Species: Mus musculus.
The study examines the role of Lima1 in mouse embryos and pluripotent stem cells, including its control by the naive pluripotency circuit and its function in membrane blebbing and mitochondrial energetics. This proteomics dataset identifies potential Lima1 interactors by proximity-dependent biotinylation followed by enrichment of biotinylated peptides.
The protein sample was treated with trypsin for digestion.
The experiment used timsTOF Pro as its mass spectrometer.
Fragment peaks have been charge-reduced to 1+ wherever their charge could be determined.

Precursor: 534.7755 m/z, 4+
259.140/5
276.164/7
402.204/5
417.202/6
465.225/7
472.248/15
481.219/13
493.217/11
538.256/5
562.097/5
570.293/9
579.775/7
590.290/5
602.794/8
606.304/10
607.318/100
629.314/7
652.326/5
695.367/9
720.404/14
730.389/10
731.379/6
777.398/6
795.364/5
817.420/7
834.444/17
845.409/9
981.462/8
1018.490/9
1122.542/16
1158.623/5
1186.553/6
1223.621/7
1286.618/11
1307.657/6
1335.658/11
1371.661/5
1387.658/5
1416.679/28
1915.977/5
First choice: WSVHIAM(+15.99)HPQVNIYS(-18.01)VTR 0.35; another sequence or form 0.65
Precursor neutral mass: 2135.073 Da
Assigned peaks: 259.140 -> y2-NH3 | 276.164 -> y2 | 538.256 -> b9²⁺ | 590.290 -> y5-NH3 | 607.318 -> y5 | 720.404 -> y6 | 777.398 -> b7-CH4SO | 817.420 -> y7-NH3 | 834.444 -> y7 | 1158.623 -> y10 | 1186.553 -> b10-NH3 | 1416.679 -> b12